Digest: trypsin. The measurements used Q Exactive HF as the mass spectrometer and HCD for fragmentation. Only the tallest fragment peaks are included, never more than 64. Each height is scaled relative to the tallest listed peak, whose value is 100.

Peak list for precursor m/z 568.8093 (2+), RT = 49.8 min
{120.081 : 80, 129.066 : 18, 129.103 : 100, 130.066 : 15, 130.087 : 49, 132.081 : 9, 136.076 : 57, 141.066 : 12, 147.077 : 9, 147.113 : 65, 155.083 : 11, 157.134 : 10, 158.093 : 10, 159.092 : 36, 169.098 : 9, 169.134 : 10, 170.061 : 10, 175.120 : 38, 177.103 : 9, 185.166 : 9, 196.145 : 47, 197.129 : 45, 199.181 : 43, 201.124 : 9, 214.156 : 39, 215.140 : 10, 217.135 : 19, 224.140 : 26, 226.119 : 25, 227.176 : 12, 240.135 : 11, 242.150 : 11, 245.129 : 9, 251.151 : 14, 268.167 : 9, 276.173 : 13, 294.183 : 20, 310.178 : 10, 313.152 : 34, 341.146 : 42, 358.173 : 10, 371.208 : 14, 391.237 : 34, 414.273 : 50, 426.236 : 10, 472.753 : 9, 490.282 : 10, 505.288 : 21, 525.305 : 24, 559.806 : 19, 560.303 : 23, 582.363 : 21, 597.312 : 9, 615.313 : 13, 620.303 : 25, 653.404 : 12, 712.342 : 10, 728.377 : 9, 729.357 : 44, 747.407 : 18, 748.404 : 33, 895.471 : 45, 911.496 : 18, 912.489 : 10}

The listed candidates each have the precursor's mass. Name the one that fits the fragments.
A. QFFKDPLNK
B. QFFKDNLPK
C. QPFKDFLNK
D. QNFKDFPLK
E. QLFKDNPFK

QLFKDNPFK, listed as E. Matched fragment ions of the b and y series: 1 for A, 1 for B, 3 for C, 2 for D and 7 for E.

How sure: 99%
Annotation: 120.081 [immonium F], 129.103 [y1-H2O], 130.087 [y1-NH3], 147.113 [y1], 214.156 [a2], 224.140 [b2-H2O], 242.150 [b2], 276.173 [y2-H2O], 294.183 [y2], 358.173 [int. KDN], 371.208 [b3-H2O], 391.237 [y3], 559.806 [p-H2O^2], 560.303 [p-NH3^2], 615.313 [b5-NH3], 620.303 [y5], 728.377 [b6-H2O], 729.357 [b6-NH3], 748.404 [y6], 895.471 [y7]